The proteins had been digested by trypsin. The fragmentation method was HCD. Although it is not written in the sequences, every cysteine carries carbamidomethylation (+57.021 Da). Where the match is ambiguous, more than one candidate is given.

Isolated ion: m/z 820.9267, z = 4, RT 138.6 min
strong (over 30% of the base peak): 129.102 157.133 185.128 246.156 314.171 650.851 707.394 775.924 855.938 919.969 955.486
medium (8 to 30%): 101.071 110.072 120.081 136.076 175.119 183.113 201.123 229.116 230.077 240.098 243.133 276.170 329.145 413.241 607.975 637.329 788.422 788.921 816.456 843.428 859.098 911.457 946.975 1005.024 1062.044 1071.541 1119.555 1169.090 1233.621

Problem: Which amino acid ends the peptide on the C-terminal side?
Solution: Arginine, i.e. R.

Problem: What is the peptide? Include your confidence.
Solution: ALEVFKQQVDNVAQCHIQLAQSLREEAR
Probability: 0.99

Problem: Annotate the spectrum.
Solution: [(101.07, "immonium Q"), (110.07, "immonium H"), (120.08, "immonium F"), (157.13, "a2"), (175.12, "y1"), (183.11, "SL-H2O internal"), (185.13, "b2"), (201.12, "SL internal"), (229.12, "EV internal"), (230.08, "DN internal"), (243.13, "LE internal"), (246.16, "y2"), (276.17, "FK internal"), (314.17, "b3"), (329.15, "VDN internal"), (413.24, "b4"), (637.33, "y16^3+"), (650.85, "y11^2+"), (707.39, "y12^2+"), (775.92, "y13^2+"), (816.46, "b7"), (843.43, "y7-NH3"), (855.94, "y14^2+"), (911.46, "y15-NH3^2+"), (919.97, "y15^2+"), (946.98, "y16-NH3^2+"), (955.49, "y16^2+"), (1005.02, "y17^2+"), (1062.04, "y18^2+"), (1119.56, "y19^2+"), (1169.09, "y20^2+")]